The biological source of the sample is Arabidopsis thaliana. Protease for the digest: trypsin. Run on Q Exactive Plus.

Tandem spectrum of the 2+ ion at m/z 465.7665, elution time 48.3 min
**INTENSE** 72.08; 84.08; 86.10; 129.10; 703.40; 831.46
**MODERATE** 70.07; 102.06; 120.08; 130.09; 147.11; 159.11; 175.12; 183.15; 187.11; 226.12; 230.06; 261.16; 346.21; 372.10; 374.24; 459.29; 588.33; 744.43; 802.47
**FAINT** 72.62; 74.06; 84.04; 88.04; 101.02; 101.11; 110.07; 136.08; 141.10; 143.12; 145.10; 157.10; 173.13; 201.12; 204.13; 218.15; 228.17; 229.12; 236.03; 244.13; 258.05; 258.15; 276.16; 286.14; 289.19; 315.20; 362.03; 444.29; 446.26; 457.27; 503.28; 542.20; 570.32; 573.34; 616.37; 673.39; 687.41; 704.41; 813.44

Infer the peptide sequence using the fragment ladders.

A neutral mass of 929.518 Da follows from the precursor at m/z 465.7665 with charge 2+.

y ions: C-terminus first, starting mass water plus a proton (19.018):
y1 147.11: +128.09 = K
y2 218.15: +71.04 = A
y3 289.19: +71.04 = A
y4 346.21: +57.02 = G
y5 459.29: +113.08 = L/I
y6 588.33: +129.04 = E
y7 687.41: +99.08 = V
y8 744.43: +57.02 = G
y9 831.46: +87.03 = S
Beyond the last y ion, up to the whole peptide (MH+): 99.07 = V

b-ion ladder, read starting at the N-terminus, from a single proton (1.007):
b2 187.11: +186.10 = a gap (could be S + V, in either order)
b3 244.13: +57.02 = G

This spectrum was matched to VSGVELGAAK, which has a computed mass of 929.518 Da. The mass differences alone cannot distinguish L from I.

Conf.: very strong
Peak identities: 72.08 (V immonium) | 84.04 (E-H2O immonium) | 84.08 (K-NH3 immonium) | 86.10 (L/I immonium) | 101.11 (K immonium) | 102.06 (E immonium) | 129.10 (y1-H2O) | 130.09 (y1-NH3) | 147.11 (y1) | 157.10 (internal GV) | 159.11 (a2) | 187.11 (b2) | 201.12 (y2-NH3) | 218.15 (y2) | 226.12 (b3-H2O) | 229.12 (internal VE) | 244.13 (b3) | 286.14 (internal GVE) | 289.19 (y3) | 346.21 (y4) | 459.29 (y5) | 570.32 (y6-H2O) | 588.33 (y6) | 687.41 (y7) | 744.43 (y8) | 813.44 (y9-H2O) | 831.46 (y9)
Probable second peptide in the scan: KVSLELGGK [z=2] - 204.13 (y2) | 228.17 (b2) | 261.16 (y3) | 315.20 (b3) | 374.24 (y4) | 503.28 (y5) | 616.37 (y6) | 703.40 (y7) | 802.47 (y8)